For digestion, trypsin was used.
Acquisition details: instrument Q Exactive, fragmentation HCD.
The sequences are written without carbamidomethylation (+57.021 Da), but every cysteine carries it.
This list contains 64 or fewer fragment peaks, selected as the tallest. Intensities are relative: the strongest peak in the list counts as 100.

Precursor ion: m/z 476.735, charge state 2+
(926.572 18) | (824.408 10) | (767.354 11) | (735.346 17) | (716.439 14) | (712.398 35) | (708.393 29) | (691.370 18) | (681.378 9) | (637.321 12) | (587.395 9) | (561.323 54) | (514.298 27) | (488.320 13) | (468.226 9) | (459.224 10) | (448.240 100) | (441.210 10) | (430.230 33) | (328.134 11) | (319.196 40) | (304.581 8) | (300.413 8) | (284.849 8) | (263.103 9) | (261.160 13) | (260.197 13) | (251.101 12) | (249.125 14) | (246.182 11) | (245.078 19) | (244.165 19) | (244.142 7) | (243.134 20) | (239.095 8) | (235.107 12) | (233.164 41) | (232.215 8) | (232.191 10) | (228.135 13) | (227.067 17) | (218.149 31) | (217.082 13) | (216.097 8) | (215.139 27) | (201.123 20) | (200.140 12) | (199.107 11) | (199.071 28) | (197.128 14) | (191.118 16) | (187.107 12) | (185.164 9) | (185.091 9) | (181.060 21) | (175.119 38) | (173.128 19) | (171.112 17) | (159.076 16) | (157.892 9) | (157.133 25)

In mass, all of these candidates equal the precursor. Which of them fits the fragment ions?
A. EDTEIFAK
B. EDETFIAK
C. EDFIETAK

C
The b and y ion matches total 3 for A, 3 for B and 6 for C.

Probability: 0.99
Ion assignments: 218.149 y2; 319.196 y3; 448.240 y4; 561.323 y5; 708.393 y6; 245.078 b2; 200.140 y2-H2O; 201.123 y2-NH3; 430.230 y4-H2O; 691.370 y6-NH3; 227.067 b2-H2O; 217.082 a2; 468.226 parent-NH3++